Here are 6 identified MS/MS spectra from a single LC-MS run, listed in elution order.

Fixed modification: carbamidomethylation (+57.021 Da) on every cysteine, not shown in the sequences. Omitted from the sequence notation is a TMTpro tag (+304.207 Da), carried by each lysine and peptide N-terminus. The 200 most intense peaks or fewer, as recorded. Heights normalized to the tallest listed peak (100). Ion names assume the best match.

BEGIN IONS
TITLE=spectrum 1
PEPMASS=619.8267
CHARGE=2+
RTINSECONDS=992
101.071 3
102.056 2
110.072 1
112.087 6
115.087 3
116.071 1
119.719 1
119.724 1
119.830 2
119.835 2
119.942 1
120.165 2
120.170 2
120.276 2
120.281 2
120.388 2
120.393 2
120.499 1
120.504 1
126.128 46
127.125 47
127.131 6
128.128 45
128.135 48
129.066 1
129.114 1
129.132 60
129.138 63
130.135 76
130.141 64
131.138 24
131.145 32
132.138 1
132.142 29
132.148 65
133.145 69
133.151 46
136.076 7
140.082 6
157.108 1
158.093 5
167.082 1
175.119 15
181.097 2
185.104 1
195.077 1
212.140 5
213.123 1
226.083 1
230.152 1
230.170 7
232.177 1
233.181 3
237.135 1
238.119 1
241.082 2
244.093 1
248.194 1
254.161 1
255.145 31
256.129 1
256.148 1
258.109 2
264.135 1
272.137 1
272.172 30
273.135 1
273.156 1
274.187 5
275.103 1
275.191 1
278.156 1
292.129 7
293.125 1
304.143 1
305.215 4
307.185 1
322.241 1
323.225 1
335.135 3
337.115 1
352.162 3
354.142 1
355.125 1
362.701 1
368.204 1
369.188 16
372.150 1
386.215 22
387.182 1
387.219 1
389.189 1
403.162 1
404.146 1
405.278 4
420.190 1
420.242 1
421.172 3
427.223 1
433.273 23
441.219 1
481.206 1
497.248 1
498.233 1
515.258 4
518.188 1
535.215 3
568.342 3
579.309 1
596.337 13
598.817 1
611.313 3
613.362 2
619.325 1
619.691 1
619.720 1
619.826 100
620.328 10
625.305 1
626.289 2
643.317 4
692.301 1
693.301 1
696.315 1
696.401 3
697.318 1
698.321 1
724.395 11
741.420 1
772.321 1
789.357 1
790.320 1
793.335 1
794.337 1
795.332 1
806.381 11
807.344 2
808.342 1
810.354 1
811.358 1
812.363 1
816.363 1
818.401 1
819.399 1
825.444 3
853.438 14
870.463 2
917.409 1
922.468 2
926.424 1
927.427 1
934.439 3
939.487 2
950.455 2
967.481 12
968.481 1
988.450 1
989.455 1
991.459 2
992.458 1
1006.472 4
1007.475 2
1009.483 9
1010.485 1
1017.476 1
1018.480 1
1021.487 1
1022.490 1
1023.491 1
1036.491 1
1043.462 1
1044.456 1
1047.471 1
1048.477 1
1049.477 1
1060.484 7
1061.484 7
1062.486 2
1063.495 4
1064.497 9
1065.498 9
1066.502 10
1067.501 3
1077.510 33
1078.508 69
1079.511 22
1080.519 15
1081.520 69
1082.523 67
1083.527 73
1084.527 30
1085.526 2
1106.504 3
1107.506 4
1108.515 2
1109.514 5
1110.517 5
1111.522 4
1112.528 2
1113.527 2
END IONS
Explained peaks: 101.071 [imm Q]; 102.056 [imm E]; 112.087 [imm R-NH3]; 126.128 [reporter ion]; 127.125 [reporter ion]; 127.131 [reporter ion]; 128.128 [reporter ion]; 128.135 [reporter ion]; 129.114 [imm R]; 129.132 [reporter ion]; 129.138 [reporter ion]; 130.135 [reporter ion]; 130.141 [reporter ion]; 131.138 [reporter ion]; 131.145 [reporter ion]; 132.138 [reporter ion]; 132.142 [reporter ion]; 132.148 [reporter ion]; 133.145 [reporter ion]; 133.151 [reporter ion]; 136.076 [imm Y]; 157.108 [y1-H2O]; 158.093 [y1-NH3]; 175.119 [y1]; 254.161 [y2-H2O]; 255.145 [y2-NH3]; 256.148 [y2-NH3 13C]; 272.172 [y2]; 305.215 [intact tag]; 354.142 [internal-QEN-H2O]; 368.204 [y3-H2O]; 369.188 [y3-NH3]; 372.150 [internal-QEN]; 386.215 [y3]; 387.219 [y3 13C]; 403.162 [internal-YQE-H2O]; 405.278 [a1]; 421.172 [internal-YQE]; 433.273 [b1]; 497.248 [y4-H2O]; 498.233 [y4-NH3]; 515.258 [y4]; 535.215 [internal-YQEN]; 568.342 [a2]; 579.309 [b2-NH3]; 596.337 [b2]; 611.313 [p-NH3 2+]; 619.826 [p 2+]; 620.328 [p 2+ 13C]; 625.305 [y5-H2O]; 626.289 [y5-NH3]; 643.317 [y5]; 696.401 [a3]; 724.395 [b3]; 789.357 [y6-NH3]; 806.381 [y6]; 825.444 [a4]; 853.438 [b4]; 939.487 [a5]; 950.455 [b5-NH3]; 967.481 [b5]; 968.481 [b5 13C]
Proposed peptides:
1. QYQENPR (near certain)

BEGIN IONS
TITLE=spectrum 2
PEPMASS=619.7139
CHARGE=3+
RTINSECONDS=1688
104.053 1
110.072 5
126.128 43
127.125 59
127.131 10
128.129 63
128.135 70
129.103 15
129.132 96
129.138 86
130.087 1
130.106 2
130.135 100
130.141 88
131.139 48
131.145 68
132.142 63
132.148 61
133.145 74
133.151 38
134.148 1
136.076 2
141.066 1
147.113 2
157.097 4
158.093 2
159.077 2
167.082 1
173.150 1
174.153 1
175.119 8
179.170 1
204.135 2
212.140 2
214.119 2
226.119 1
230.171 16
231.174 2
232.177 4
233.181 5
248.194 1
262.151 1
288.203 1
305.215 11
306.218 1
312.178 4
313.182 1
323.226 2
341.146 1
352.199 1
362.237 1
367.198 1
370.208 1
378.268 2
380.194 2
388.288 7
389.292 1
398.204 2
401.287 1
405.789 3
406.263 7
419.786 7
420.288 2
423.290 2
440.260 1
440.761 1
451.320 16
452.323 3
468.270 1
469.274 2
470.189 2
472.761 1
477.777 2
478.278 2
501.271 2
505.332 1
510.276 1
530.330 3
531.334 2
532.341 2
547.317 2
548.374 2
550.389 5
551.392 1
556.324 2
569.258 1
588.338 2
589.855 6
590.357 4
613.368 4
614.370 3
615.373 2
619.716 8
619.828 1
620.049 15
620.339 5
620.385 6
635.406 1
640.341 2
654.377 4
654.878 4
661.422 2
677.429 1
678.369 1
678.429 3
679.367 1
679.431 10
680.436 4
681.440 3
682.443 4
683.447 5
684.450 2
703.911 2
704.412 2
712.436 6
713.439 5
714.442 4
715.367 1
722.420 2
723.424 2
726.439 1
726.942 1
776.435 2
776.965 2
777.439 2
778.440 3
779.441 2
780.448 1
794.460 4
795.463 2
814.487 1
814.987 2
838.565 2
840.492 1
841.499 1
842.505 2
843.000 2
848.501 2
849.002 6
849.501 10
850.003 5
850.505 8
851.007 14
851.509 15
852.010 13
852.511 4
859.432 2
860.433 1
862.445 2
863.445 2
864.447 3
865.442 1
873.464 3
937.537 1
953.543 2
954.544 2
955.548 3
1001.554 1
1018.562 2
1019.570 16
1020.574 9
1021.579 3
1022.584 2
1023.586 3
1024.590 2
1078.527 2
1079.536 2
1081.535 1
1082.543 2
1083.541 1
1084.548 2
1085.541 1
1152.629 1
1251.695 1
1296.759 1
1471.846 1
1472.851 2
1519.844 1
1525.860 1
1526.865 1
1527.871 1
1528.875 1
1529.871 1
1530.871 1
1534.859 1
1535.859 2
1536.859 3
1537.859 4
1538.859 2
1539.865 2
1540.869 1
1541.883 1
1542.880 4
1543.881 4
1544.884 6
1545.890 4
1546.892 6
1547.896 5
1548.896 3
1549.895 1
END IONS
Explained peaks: 126.128 [reporter ion]; 127.125 [reporter ion]; 127.131 [reporter ion]; 128.129 [reporter ion]; 128.135 [reporter ion]; 129.132 [reporter ion]; 129.138 [reporter ion]; 130.135 [reporter ion]; 130.141 [reporter ion]; 131.139 [reporter ion]; 131.145 [reporter ion]; 132.142 [reporter ion]; 132.148 [reporter ion]; 133.145 [reporter ion]; 133.151 [reporter ion]; 134.148 [reporter ion]; 305.215 [intact tag]; 306.218 [intact tag 13C]; 341.146 [internal-PQD]; 378.268 [a1]; 406.263 [b1]; 419.786 [b2 2+]; 420.288 [b2 2+ 13C]; 451.320 [y1]; 452.323 [y1 13C]; 470.189 [internal-PQDE]; 532.341 [b4 2+]; 550.389 [y2]; 551.392 [y2 13C]; 569.258 [internal-PQDEV]; 589.855 [b5 2+]; 590.357 [b5 2+ 13C]; 619.716 [p 3+]; 620.049 [p 3+ 13C]; 620.385 [p 3+ 13C2]; 654.377 [b6 2+]; 654.878 [b6 2+ 13C]; 661.422 [y3-H2O]; 679.431 [y3]; 680.436 [y3 13C]; 681.440 [y3 13C2]; 703.911 [b7 2+]; 704.412 [b7 2+ 13C]; 726.439 [y7 2+]; 726.942 [y7 2+ 13C]; 777.439 [y4-NH3]; 794.460 [y4]; 795.463 [y4 13C]; 838.565 [b2]; 1001.554 [y6-H2O]; 1019.570 [y6]; 1020.574 [y6 13C]; 1021.579 [y6 13C2]; 1022.584 [y6 13C3]
Proposed peptides:
1. TKPQDEVK (near certain)

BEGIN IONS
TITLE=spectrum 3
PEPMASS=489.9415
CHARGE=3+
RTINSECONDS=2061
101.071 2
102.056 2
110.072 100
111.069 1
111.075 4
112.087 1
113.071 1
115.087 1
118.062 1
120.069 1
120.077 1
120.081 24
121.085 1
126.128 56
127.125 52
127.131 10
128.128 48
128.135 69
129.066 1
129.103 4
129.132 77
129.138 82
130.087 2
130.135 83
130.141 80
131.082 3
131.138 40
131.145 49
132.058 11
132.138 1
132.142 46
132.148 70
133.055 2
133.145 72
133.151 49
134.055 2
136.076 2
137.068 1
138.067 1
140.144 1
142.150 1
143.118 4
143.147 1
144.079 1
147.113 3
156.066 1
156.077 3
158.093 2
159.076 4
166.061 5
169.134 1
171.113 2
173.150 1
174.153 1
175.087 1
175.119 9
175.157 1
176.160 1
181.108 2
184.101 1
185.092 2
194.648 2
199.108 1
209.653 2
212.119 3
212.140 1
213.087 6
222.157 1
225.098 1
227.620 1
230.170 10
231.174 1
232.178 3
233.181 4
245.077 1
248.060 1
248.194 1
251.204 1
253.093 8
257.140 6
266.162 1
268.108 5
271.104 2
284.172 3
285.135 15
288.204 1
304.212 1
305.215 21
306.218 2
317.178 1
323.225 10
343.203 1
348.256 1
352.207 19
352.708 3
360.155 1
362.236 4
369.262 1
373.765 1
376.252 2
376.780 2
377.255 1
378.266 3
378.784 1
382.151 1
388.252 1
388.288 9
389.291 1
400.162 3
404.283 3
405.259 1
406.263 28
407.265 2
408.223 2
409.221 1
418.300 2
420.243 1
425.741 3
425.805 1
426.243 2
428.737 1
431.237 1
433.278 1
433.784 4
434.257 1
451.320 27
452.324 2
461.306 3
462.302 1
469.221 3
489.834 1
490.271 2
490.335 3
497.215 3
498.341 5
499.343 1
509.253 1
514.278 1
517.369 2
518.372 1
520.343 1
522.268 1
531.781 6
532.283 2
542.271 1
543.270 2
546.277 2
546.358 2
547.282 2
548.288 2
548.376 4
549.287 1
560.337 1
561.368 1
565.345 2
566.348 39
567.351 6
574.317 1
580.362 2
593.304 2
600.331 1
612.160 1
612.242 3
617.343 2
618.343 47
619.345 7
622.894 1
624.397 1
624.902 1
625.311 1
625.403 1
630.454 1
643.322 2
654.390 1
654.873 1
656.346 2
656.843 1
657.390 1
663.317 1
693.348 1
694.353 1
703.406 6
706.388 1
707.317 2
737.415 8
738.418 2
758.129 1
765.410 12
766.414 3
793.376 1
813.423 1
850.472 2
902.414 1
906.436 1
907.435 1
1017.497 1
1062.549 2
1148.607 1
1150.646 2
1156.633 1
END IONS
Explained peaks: 110.072 [imm H]; 111.075 [imm H 13C]; 120.081 [imm F]; 121.085 [imm F 13C]; 126.128 [reporter ion]; 127.125 [reporter ion]; 127.131 [reporter ion]; 128.128 [reporter ion]; 128.135 [reporter ion]; 129.132 [reporter ion]; 129.138 [reporter ion]; 130.135 [reporter ion]; 130.141 [reporter ion]; 131.138 [reporter ion]; 131.145 [reporter ion]; 132.138 [reporter ion]; 132.142 [reporter ion]; 132.148 [reporter ion]; 133.145 [reporter ion]; 133.151 [reporter ion]; 185.092 [internal-PD-CO]; 213.087 [internal-PD]; 225.098 [internal-HD-CO]; 253.093 [internal-HD]; 257.140 [internal-FH-CO]; 285.135 [internal-FH]; 305.215 [intact tag]; 306.218 [intact tag 13C]; 343.203 [y3-H2O 2+]; 352.207 [y3 2+]; 352.708 [y3 2+ 13C]; 360.155 [internal-PDF]; 378.266 [a1]; 400.162 [internal-DFH]; 406.263 [b1]; 407.265 [b1 13C]; 425.741 [y4 2+]; 426.243 [y4 2+ 13C]; 451.320 [y1]; 452.324 [y1 13C]; 497.215 [internal-PDFH]; 509.253 [b6 2+]; 531.781 [y6 2+]; 532.283 [y6 2+ 13C]; 566.348 [y2]; 567.351 [y2 13C]; 600.331 [b3-H2O]; 612.242 [internal-PDFHD]; 618.343 [b3]; 619.345 [b3 13C]; 703.406 [y3]; 737.415 [a4]; 738.418 [a4 13C]; 765.410 [b4]; 766.414 [b4 13C]; 850.472 [y4]; 1017.497 [b6]; 1062.549 [y6]
Proposed peptides:
1. TPDFHDK (near certain)

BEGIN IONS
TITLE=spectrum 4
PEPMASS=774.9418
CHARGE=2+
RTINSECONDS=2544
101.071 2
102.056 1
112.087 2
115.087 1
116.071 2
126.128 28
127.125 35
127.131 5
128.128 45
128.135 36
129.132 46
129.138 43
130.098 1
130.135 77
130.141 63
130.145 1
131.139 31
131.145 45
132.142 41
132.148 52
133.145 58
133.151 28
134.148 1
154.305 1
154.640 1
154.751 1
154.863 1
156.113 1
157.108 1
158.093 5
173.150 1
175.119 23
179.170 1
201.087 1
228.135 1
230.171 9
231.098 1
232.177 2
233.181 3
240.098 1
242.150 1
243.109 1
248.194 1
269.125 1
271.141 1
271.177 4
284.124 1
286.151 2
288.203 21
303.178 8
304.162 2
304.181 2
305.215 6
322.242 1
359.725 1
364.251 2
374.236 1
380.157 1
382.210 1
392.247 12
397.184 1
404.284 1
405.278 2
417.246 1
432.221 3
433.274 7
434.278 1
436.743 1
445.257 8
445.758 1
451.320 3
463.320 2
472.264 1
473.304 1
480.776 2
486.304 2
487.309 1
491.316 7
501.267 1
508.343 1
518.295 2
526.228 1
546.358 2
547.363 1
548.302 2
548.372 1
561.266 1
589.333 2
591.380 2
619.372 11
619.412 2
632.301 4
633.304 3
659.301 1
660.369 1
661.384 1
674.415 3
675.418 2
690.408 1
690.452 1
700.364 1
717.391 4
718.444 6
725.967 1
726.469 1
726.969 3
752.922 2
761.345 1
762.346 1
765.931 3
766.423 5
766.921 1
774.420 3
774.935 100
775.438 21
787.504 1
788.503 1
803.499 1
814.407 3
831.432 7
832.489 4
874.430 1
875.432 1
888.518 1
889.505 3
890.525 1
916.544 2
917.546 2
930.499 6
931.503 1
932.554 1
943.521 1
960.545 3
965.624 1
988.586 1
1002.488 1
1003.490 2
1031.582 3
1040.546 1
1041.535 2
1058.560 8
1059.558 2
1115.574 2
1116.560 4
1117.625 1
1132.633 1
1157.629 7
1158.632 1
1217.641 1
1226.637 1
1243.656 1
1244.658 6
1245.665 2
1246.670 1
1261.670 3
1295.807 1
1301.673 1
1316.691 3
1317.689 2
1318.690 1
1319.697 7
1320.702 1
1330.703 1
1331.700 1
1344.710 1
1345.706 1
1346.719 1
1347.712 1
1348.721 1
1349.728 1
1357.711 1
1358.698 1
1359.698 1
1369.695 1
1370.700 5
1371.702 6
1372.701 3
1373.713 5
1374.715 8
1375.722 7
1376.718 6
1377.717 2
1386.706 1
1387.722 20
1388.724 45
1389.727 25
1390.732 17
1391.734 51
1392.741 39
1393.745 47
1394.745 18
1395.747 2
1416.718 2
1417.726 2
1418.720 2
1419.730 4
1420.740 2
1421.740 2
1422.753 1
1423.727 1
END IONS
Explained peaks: 101.071 [imm Q]; 102.056 [imm E]; 112.087 [imm R-NH3]; 126.128 [reporter ion]; 127.125 [reporter ion]; 127.131 [reporter ion]; 128.128 [reporter ion]; 128.135 [reporter ion]; 129.132 [reporter ion]; 129.138 [reporter ion]; 130.135 [reporter ion]; 130.141 [reporter ion]; 130.145 [reporter ion]; 131.139 [reporter ion]; 131.145 [reporter ion]; 132.142 [reporter ion]; 132.148 [reporter ion]; 133.145 [reporter ion]; 133.151 [reporter ion]; 134.148 [reporter ion]; 157.108 [y1-H2O]; 158.093 [y1-NH3]; 175.119 [y1]; 243.109 [internal-NGA]; 271.141 [internal-VNG]; 271.177 [y2-NH3]; 288.203 [y2]; 305.215 [intact tag]; 364.251 [a1]; 392.247 [b1]; 417.246 [y3]; 463.320 [a2]; 473.304 [b2-H2O]; 491.316 [b2]; 501.267 [y4-NH3]; 518.295 [y4]; 589.333 [y5]; 591.380 [a3]; 619.372 [b3]; 660.369 [y6]; 690.452 [a4]; 700.364 [y7-NH3]; 717.391 [y7]; 718.444 [b4]; 765.931 [p-H2O 2+]; 766.423 [p-NH3 2+]; 766.921 [p-NH3 2+ 13C]; 774.935 [p 2+]; 775.438 [p 2+ 13C]; 814.407 [y8-NH3]; 831.432 [y8]; 832.489 [b5]; 889.505 [b6]; 930.499 [y9]; 931.503 [y9 13C]; 932.554 [a7]; 943.521 [b7-NH3]; 960.545 [b7]; 1031.582 [b8]; 1040.546 [y10-H2O]; 1041.535 [y10-NH3]; 1058.560 [y10]; 1059.558 [y10 13C]; 1132.633 [b9]; 1157.629 [y11]; 1158.632 [y11 13C]; 1243.656 [b10-H2O]; 1261.670 [b10]
Proposed peptides:
1. SVQVNGAATELR (near certain)
Likely also present: QLQLEAEEQR/2 at m/z 774.42, with 303.178 [y2]; 432.221 [y3]; 546.358 [b2]; 561.266 [y4]; 632.301 [y5]; 674.415 [b3]; 761.345 [y6]; 787.504 [b4]; 874.430 [y7]; 916.544 [b5]; 1002.488 [y8]; 1115.574 [y9]; 1245.665 [b8]

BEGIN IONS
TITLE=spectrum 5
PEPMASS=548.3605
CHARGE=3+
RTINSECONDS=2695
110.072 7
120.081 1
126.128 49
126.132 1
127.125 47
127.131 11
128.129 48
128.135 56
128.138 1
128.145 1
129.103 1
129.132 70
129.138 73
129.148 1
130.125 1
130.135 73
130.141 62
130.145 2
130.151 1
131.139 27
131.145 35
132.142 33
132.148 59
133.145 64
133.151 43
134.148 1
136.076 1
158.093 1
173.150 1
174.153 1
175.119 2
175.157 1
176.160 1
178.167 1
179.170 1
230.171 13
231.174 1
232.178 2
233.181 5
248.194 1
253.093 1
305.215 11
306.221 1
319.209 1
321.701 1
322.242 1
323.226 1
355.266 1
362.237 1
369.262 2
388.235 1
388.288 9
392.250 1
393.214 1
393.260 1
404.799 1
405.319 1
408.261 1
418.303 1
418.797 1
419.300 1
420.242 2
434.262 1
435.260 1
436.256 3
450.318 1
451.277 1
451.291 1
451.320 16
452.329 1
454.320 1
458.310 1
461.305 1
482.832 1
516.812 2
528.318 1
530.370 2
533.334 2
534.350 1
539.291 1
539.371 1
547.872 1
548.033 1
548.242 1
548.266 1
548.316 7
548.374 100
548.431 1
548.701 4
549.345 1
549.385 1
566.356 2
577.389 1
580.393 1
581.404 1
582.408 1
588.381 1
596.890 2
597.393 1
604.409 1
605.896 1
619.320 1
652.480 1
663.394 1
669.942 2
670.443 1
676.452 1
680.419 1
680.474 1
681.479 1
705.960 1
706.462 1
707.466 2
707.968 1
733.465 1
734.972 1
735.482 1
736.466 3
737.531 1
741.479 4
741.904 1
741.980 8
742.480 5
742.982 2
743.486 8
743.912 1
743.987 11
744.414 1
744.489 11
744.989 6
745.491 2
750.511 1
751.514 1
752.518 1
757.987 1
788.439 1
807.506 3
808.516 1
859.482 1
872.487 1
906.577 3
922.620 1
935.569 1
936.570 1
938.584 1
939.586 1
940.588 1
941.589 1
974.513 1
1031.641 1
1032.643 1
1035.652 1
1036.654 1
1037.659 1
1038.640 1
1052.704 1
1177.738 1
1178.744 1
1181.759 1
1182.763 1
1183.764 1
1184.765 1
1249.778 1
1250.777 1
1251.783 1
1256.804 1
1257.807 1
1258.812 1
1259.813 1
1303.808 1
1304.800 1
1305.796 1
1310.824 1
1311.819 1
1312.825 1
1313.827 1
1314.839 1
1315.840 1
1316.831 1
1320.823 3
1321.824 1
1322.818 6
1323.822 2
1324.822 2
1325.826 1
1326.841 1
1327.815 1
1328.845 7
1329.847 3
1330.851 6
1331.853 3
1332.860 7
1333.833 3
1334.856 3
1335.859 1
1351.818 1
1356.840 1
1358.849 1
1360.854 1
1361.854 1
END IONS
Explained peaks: 126.128 [reporter ion]; 126.132 [reporter ion]; 127.125 [reporter ion]; 127.131 [reporter ion]; 128.129 [reporter ion]; 128.135 [reporter ion]; 128.138 [reporter ion]; 129.132 [reporter ion]; 129.138 [reporter ion]; 130.135 [reporter ion]; 130.141 [reporter ion]; 130.145 [reporter ion]; 131.139 [reporter ion]; 131.145 [reporter ion]; 132.142 [reporter ion]; 132.148 [reporter ion]; 133.145 [reporter ion]; 133.151 [reporter ion]; 134.148 [reporter ion]; 369.262 [b1 2+]; 418.797 [b2 2+]; 419.300 [b2 2+ 13C]; 451.320 [y1]; 454.320 [b3 2+]; 482.832 [b4 2+]; 530.370 [b5-H2O 2+]; 539.371 [b5 2+]; 566.356 [y2]; 588.381 [b6-NH3 2+]; 596.890 [b6 2+]; 597.393 [b6 2+ 13C]; 736.466 [y4]; 737.531 [b1]; 807.506 [y5]; 808.516 [y5 13C]; 906.577 [y6]
Proposed peptides:
1. KVAGLDK (very likely)

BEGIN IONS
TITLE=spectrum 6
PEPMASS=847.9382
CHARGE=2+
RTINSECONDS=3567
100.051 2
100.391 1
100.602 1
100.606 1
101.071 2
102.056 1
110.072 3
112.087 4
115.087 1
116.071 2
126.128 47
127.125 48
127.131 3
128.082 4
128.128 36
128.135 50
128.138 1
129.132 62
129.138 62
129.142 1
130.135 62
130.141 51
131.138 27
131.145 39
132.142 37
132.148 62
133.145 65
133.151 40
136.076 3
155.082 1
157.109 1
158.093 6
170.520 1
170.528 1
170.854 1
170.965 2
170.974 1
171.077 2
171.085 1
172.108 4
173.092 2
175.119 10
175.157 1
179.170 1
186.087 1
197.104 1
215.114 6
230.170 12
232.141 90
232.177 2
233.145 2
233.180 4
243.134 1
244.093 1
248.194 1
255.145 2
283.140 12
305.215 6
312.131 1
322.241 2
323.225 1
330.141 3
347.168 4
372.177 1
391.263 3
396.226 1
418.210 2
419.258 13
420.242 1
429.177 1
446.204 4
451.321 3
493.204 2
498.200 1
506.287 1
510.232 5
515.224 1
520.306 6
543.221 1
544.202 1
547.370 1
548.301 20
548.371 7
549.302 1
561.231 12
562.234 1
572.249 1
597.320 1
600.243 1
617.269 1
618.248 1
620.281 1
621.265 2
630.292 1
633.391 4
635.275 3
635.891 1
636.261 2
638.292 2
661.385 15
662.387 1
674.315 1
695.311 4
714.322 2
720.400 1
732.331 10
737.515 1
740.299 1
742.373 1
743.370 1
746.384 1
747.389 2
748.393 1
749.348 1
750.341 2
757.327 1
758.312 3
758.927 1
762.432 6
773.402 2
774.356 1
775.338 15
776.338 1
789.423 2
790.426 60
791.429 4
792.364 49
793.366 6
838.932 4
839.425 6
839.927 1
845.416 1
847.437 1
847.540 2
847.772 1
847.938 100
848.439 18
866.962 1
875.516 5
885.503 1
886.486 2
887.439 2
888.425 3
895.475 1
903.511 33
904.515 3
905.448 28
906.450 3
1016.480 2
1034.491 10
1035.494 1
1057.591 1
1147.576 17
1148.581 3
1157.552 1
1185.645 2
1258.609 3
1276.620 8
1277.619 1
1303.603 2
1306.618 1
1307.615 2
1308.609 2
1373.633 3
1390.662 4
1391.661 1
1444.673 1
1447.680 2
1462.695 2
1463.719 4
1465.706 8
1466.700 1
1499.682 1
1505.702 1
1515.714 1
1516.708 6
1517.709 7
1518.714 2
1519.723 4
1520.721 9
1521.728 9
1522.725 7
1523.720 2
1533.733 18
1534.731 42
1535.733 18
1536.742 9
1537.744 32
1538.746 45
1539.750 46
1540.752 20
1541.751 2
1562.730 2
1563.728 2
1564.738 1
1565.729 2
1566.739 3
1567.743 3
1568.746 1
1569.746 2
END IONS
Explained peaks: 101.071 [imm Q]; 102.056 [imm E]; 112.087 [imm R-NH3]; 126.128 [reporter ion]; 127.125 [reporter ion]; 127.131 [reporter ion]; 128.128 [reporter ion]; 128.135 [reporter ion]; 128.138 [reporter ion]; 129.132 [reporter ion]; 129.138 [reporter ion]; 129.142 [reporter ion]; 130.135 [reporter ion]; 130.141 [reporter ion]; 131.138 [reporter ion]; 131.145 [reporter ion]; 132.142 [reporter ion]; 132.148 [reporter ion]; 133.145 [reporter ion]; 133.151 [reporter ion]; 136.076 [imm Y]; 155.082 [internal-PG]; 157.109 [y1-H2O]; 158.093 [y1-NH3]; 175.119 [y1]; 186.087 [internal-GQ]; 215.114 [y2-NH3]; 232.141 [y2]; 233.145 [y2 13C]; 243.134 [internal-EL]; 283.140 [internal-PGQ]; 305.215 [intact tag]; 330.141 [y3-NH3]; 347.168 [y3]; 372.177 [internal-ELE]; 391.263 [a1]; 396.226 [internal-IPGQ]; 419.258 [b1]; 446.204 [internal-PGQY]; 493.204 [y4-NH3]; 510.232 [y4]; 520.306 [a2]; 548.301 [b2]; 549.302 [b2 13C]; 561.231 [internal-PGQYD]; 562.234 [internal-PGQYD 13C]; 618.248 [internal-PGQYDG]; 620.281 [y5-H2O]; 621.265 [y5-NH3]; 633.391 [a3]; 638.292 [y5]; 661.385 [b3]; 662.387 [b3 13C]; 695.311 [y6]; 762.432 [a4]; 773.402 [b4-NH3]; 774.356 [y7-H2O]; 775.338 [y7-NH3]; 776.338 [y7-NH3 13C]; 790.426 [b4]; 791.429 [b4 13C]; 792.364 [y7]; 793.366 [y7 13C]; 838.932 [p-H2O 2+]; 839.425 [p-NH3 2+]; 839.927 [p-NH3 2+ 13C]; 847.938 [p 2+]; 848.439 [p 2+ 13C]; 875.516 [a5]; 885.503 [b5-H2O]; 886.486 [b5-NH3]; 887.439 [y8-H2O]; 888.425 [y8-NH3]; 903.511 [b5]; 904.515 [b5 13C]; 905.448 [y8]; 906.450 [y8 13C]; 1016.480 [y9-H2O]; 1034.491 [y9]; 1035.494 [y9 13C]; 1057.591 [b7]; 1147.576 [y10]; 1148.581 [y10 13C]; 1185.645 [b8]; 1258.609 [y11-H2O]; 1276.620 [y11]; 1277.619 [y11 13C]
Proposed peptides:
1. NELEIPGQYDGR (near certain)

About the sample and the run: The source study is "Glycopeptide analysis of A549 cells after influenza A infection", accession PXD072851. Host proteins cross-linked to influenza A haemagglutinin were knocked down by siRNA in A549 cells, and the effect on the host proteome and on haemagglutinin glycosylation after infection was measured. Full proteome and glycopeptide-enriched samples were TMT-labelled, pooled and pre-fractionated before LC-MS/MS; these runs are full-proteome fractions of one TMT set. Recorded for this sample: organism: Homo sapiens; influenza A virus; strain: A549; material: cells; fraction: F13. Digestion: trypsin. These are HCD spectra.